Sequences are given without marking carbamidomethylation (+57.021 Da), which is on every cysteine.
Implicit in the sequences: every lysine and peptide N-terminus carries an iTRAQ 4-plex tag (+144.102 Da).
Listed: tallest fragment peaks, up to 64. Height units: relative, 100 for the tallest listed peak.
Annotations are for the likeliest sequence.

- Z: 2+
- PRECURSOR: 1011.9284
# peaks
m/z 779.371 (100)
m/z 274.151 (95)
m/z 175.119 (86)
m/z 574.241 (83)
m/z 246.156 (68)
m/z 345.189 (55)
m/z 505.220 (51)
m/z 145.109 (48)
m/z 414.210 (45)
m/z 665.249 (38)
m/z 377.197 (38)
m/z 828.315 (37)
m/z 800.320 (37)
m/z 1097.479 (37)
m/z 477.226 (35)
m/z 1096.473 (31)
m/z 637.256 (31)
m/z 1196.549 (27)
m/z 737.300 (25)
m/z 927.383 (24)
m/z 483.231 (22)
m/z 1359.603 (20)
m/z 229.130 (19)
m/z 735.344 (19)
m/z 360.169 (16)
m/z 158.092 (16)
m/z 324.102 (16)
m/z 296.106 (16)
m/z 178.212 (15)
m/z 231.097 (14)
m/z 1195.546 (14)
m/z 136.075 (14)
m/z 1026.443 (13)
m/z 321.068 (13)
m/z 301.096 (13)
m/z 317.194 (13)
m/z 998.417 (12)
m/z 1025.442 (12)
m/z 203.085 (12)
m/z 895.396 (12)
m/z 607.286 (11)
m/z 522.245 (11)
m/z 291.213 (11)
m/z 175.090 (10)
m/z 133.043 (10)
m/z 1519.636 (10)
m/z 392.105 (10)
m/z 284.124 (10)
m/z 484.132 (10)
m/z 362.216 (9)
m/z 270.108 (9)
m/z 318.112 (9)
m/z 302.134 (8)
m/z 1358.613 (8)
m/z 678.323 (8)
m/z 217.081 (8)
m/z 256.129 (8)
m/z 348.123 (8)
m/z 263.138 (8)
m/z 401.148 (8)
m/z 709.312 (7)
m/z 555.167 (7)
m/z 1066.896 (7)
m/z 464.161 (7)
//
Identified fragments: 133.043 (Imm-C(cam)); 136.075 (Imm-Y); 145.109 (cleaved tag); 158.092 (y1-NH3); 175.090 (internal AM-CO); 175.119 (y1); 203.085 (internal AM); 217.081 (internal DT); 229.130 (y2-NH3); 231.097 (internal TE); 246.156 (y2); 263.138 (internal YV); 274.151 (b1); 284.124 (internal ATE-H2O); 296.106 (internal CY-CO); 302.134 (internal ATE); 317.194 (a2); 318.112 (internal AMD); 321.068 (internal CC); 324.102 (internal CY); 345.189 (b2); 348.123 (internal MDT); 360.169 (y3-NH3); 377.197 (y3); 392.105 (internal ACC); 477.226 (a3); 484.132 (internal CCY); 505.220 (b3); 555.167 (internal ACCY); 607.286 (y5); 637.256 (a4); 665.249 (b4); 678.323 (y6); 779.371 (y7); 800.320 (a5); 828.315 (b5); 927.383 (b6); 998.417 (b7); 1025.442 (y9); 1026.443 (y9 13C); 1096.473 (y10); 1097.479 (y10 13C); 1195.546 (y11); 1358.613 (y12)
Hits:
  EACCYVAMDTATEMAR | very strong, 99%
Modifications: only the fixed ones; Elemental formula: C78[13C]3H131N22[15N]O29S4; Theoretical neutral mass: 2021.8437 Da; Intensity explained: 76%; Backbone bonds with an ion: 13 of 15; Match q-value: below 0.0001; Precursor neutral mass: 2021.842 Da; Stretches of unproven order: M8-D9, T12-E13

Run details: The sample was sourced from Mus musculus. Sample details: material: sperm; itraq mix: Cmtm4 knockout and wild type. Digested with trypsin. These spectra were measured on Q Exactive.